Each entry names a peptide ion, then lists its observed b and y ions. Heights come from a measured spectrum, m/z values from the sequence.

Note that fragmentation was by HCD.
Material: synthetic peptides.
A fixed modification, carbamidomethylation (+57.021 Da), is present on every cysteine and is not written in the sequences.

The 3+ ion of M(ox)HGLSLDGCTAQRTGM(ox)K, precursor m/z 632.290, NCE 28
147.113 12 = y1, 285.102 41 = b2, 342.123 12 = b3, 455.207 12 = b4, 563.261 35 = y10²⁺, 620.774 6 = y11²⁺, 677.316 6 = y12²⁺, 720.832 29 = y13²⁺, 736.377 12 = y6, 770.350 12 = b7,
777.374 18 = y14²⁺, 805.885 100 = y15²⁺, 807.414 12 = y7, 827.372 6 = b8, 874.414 12 = y16²⁺, 908.462 6 = y8

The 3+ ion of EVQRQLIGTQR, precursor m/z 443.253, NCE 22
175.119 1 = y1, 229.118 3 = b2, 231.127 2 = y4²⁺, 287.669 7 = y5²⁺, 303.178 2 = y2, 321.172 3 = b5²⁺, 377.714 8 = b6²⁺, 404.225 6 = y3, 434.256 2 = b7²⁺, 461.247 100 = y4,
486.291 10 = y8²⁺, 513.291 2 = b9²⁺, 550.320 34 = y9²⁺, 574.331 42 = y5, 599.854 2 = y10²⁺, 641.337 6 = b5, 687.415 3 = y6, 754.421 11 = b6

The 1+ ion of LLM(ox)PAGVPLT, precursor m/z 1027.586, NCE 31
227.175 29 = b2, 233.150 3 = y2, 330.202 100 = y3, 374.211 92 = b3, 429.271 8 = y4, 471.264 8 = b4, 542.301 16 = b5, 599.322 41 = b6, 654.382 49 = y7, 698.391 95 = b7,
795.443 3 = b8, 801.417 3 = y8, 908.527 3 = b9

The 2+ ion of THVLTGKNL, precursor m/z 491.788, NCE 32
132.102 3 = y1, 239.114 100 = b2, 246.145 10 = y2, 338.182 53 = b3, 369.219 2 = b7²⁺, 374.240 5 = y3, 426.240 6 = b8²⁺, 431.261 7 = y4, 441.264 9 = y8²⁺, 451.266 12 = b4,
532.309 13 = y5, 552.314 6 = b5, 609.336 6 = b6, 645.393 15 = y6, 737.430 7 = b7, 744.461 16 = y7

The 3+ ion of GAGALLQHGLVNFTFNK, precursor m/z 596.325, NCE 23
129.066 14 = b2, 186.087 7 = b3, 257.124 11 = b4, 261.156 2 = y2, 370.208 9 = b5, 385.695 2 = y6²⁺, 408.224 2 = y3, 435.229 4 = y7²⁺, 459.761 6 = b10²⁺, 483.293 2 = b6,
566.317 2 = b12²⁺, 588.812 6 = y10²⁺, 639.851 2 = b13²⁺, 652.841 9 = y11²⁺, 656.340 5 = y5, 709.383 40 = y12²⁺, 765.925 62 = y13²⁺, 770.383 15 = y6, 801.444 12 = y14²⁺, 829.954 100 = y15²⁺,
869.452 8 = y7, 918.516 5 = b10, 1017.584 3 = b11, 1039.557 2 = y9, 1176.616 2 = y10

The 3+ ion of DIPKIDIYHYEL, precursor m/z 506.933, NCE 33
132.102 42 = y1, 229.118 58 = b2, 424.208 8 = y3, 454.266 33 = b4, 561.267 33 = y4, 567.350 17 = b5, 597.314 25 = y9²⁺, 645.840 100 = y10²⁺, 724.330 17 = y5, 952.441 25 = y7,
1065.525 33 = y8

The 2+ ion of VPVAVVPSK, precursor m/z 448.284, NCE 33
147.113 9 = y1, 197.128 40 = b2, 234.145 7 = y2, 296.197 3 = b3, 331.198 100 = y3, 367.234 23 = b4, 398.750 66 = y8²⁺, 430.266 16 = y4, 466.302 15 = b5, 529.334 10 = y5,
565.371 2 = b6, 600.372 67 = y6, 699.440 30 = y7, 796.493 9 = y8

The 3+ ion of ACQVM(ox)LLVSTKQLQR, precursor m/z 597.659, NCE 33
175.119 21 = y1, 232.075 80 = b2, 303.178 11 = y2, 336.711 6 = y5²⁺, 360.134 25 = b3, 387.235 6 = y6²⁺, 416.262 16 = y3, 430.751 30 = y7²⁺, 459.202 7 = b4, 480.285 29 = y8²⁺,
536.827 30 = y9²⁺, 544.320 41 = y4, 593.369 32 = y10²⁺, 606.237 5 = b5, 666.887 45 = y11²⁺, 672.415 22 = y5, 716.421 46 = y12²⁺, 719.321 6 = b6, 773.463 25 = y6, 780.451 32 = y13²⁺,
832.406 2 = b7, 860.495 100 = y7, 959.563 67 = y8, 1072.647 31 = y9, 1185.731 16 = y10, 1332.767 5 = y11

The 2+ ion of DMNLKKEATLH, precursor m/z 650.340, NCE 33
156.077 100 = y1, 247.075 7 = b2, 269.161 9 = y2, 361.118 15 = b3, 370.208 2 = y3, 527.306 5 = y9²⁺, 570.288 3 = y5, 592.826 8 = y10²⁺, 698.383 9 = y6, 826.478 6 = y7,
859.434 2 = b7, 1031.519 2 = b9, 1053.605 2 = y9, 1144.603 3 = b10

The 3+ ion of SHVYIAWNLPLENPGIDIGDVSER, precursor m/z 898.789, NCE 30
175.119 17 = y1, 225.098 21 = b2, 324.167 26 = b3, 391.194 14 = y3, 486.240 11 = b8²⁺, 487.230 25 = b4, 490.262 28 = y4, 542.782 6 = b9²⁺, 579.293 43 = y11²⁺, 600.314 26 = b5,
605.289 5 = y5, 662.310 50 = y6, 671.351 44 = b6, 775.394 47 = y7, 805.905 18 = y15²⁺, 857.430 29 = b7, 890.421 61 = y8, 971.473 57 = b8, 1003.505 12 = y9, 1060.527 31 = y10,
1084.557 65 = b9, 1157.580 100 = y11, 1271.623 29 = y12, 1294.694 5 = b11, 1400.665 10 = y13, 1423.737 5 = b12, 1513.749 4 = y14, 1610.802 15 = y15

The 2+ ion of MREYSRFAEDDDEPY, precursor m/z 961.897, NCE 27
182.081 2 = y1, 279.134 18 = y2, 288.149 2 = b2, 408.177 2 = y3, 417.191 2 = b3, 580.255 2 = b4, 585.772 9 = b9²⁺, 643.285 43 = b10²⁺, 700.799 43 = b11²⁺, 758.312 100 = b12²⁺,
822.833 44 = b13²⁺, 871.360 2 = b14²⁺

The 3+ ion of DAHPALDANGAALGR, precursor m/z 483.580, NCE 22
175.119 3 = y1, 187.071 3 = b2, 208.634 5 = y4²⁺, 232.140 22 = y2, 244.153 3 = y5²⁺, 272.664 3 = y6²⁺, 324.130 10 = b3, 329.685 5 = y7²⁺, 345.224 42 = y3, 360.669 7 = b7²⁺,
396.188 9 = b8²⁺, 416.262 100 = y4, 453.209 11 = b9²⁺, 481.720 39 = b10²⁺, 487.299 18 = y5, 492.220 6 = b5, 517.239 5 = b11²⁺, 544.320 37 = y6, 563.304 2 = y12²⁺, 605.304 13 = b6,
658.363 12 = y7, 720.331 31 = b7, 791.368 27 = b8, 905.411 5 = b9, 962.433 13 = b10, 1104.507 2 = b12

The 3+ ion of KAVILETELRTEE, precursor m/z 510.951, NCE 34
148.060 88 = y1, 200.139 6 = b2, 277.103 1 = y2, 299.208 21 = b3, 324.172 1 = y5²⁺, 327.713 2 = b6²⁺, 378.151 3 = y3, 378.237 2 = b7²⁺, 412.292 91 = b4, 439.217 4 = y7²⁺,
525.376 62 = b5, 534.252 37 = y4, 577.351 5 = b10²⁺, 627.874 3 = b11²⁺, 647.336 100 = y5, 654.419 29 = b6, 692.396 9 = b12²⁺, 755.466 8 = b7, 776.378 42 = y6, 877.426 42 = y7,
884.509 5 = b8, 1006.469 8 = y8

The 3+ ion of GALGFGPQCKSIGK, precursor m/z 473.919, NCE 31
129.066 10 = b2, 147.113 13 = y1, 204.134 33 = y2, 242.150 8 = b3, 299.171 4 = b4, 317.218 6 = y3, 404.250 11 = y4, 410.721 2 = y7²⁺, 459.247 48 = y8²⁺, 487.758 92 = y9²⁺,
532.345 7 = y5, 561.292 40 = y10²⁺, 589.803 100 = y11²⁺, 646.345 21 = y12²⁺, 692.376 19 = y6, 820.435 9 = y7, 917.487 13 = y8, 974.509 20 = y9